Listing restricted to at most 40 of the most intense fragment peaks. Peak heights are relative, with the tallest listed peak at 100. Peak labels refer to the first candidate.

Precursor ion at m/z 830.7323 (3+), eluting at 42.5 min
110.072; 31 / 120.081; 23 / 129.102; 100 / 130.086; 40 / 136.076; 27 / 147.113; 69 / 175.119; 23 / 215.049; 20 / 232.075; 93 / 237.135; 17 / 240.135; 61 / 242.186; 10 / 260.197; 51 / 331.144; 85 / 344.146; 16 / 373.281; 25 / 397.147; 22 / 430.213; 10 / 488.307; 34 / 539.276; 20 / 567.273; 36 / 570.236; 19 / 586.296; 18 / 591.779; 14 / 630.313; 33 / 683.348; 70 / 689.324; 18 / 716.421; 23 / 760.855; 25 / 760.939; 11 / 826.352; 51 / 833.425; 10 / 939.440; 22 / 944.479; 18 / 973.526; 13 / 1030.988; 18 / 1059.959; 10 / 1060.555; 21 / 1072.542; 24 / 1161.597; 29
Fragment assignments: {"y1 +K": 147.113, "y2 +L": 260.197, "y3 +I": 373.281, "y4 +D": 488.307, "y6 +LD": 716.421, "y8 +EQ": 973.526, "y9 +S": 1060.555, "y10 +T": 1161.597, "y18^2": 1030.988, "b2 +AC(+57.02)": 232.075, "b3 +V": 331.144, "b4 +V": 430.213, "b5 +H": 567.273, "b8 +GSD": 826.352, "b9 +L": 939.440, "b11^2 +KD": 591.779, "y1-H2O": 129.102, "y1-NH3": 130.086, "y2-H2O": 242.186, "a5": 539.276, "int(VH)": 237.135, "int(LDD)": 344.146, "int(HGSD)": 397.147, "Imm-H": 110.072}
Call: AC(+57.02)VVHGSDLKDM(+15.99)TSEQLDDILK
Confidence: 0.99
Elemental formula: C103H172N28O39S2; Theoretical neutral mass: 2489.1778 Da; Error: -1.1 ppm; Explained intensity: 67%; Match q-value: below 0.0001; Taxon: Homo sapiens

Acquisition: Monoclonal antibodies were used to immunoprecipitate their target proteins from cell culture extracts, maize or zebrafish tissue lysates. The specific bands, identified by comparison with a negative antibody control on SDS-PAGE and Western blot, were excised and analysed by LC-MS/MS to identify the antigen. Conditions of this sample: material: SDS-PAGE gel band of immunoprecipitate; treatment: immunoprecipitation with monoclonal antibody; extract: antibody pull-down, in-gel digest. Digestion: trypsin. Fragmentation was done with HCD.